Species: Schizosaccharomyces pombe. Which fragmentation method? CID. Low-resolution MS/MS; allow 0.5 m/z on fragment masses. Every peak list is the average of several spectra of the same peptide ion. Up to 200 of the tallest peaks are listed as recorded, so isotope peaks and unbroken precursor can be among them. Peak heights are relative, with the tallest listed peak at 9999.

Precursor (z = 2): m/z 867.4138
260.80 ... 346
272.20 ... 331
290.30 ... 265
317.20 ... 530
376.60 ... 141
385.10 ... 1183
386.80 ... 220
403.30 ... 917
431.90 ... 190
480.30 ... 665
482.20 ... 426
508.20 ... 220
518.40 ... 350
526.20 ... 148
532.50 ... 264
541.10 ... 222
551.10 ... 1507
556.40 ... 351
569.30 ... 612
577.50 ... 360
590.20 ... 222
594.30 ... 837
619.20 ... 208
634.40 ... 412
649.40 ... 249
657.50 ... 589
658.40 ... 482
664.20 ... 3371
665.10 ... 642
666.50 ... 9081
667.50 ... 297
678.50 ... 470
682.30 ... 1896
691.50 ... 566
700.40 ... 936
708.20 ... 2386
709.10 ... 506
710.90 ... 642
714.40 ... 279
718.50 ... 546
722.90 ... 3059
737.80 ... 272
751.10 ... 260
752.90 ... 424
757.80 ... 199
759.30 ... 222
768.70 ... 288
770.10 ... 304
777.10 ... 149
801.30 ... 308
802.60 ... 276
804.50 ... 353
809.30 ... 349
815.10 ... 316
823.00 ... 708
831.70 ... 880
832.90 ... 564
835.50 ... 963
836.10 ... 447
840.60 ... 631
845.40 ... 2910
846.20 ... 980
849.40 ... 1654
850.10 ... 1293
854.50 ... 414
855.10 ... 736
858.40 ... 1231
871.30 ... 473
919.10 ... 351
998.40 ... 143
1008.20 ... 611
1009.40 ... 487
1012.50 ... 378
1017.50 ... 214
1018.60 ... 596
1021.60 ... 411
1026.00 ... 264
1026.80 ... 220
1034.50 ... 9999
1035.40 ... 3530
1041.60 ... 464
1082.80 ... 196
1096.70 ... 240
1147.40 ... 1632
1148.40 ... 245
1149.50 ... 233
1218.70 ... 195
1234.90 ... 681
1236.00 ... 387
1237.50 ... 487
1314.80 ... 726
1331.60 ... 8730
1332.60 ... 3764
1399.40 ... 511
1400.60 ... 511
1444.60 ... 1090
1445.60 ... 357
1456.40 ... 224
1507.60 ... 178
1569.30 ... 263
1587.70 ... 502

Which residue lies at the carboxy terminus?
K = lysine.

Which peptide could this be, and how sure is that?
EC(+57.02)LPSLYYNNYGLK
Assignment confidence: 0.99

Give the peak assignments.
1034.50 → y8
666.50 → y11^2
1331.60 → y11
1332.60 → y11 M+1
1035.40 → y8 M+1
722.90 → y12^2
845.40 → b7-H2O
708.20 → y6
682.30 → b6-H2O
1147.40 → y9
858.40 → p-H2O^2
385.10 → b3-H2O
1444.60 → y12
835.50 → a7
700.40 → b6
403.30 → b3
594.30 → y5
480.30 → y4
569.30 → b5-H2O
317.20 → y3
1400.60 → b11-NH3
709.10 → y6 M+1
1237.50 → b10-NH3
871.30 → y7
482.20 → b4-H2O
1445.60 → y12 M+1
1148.40 → y9 M+1
1017.50 → y8-NH3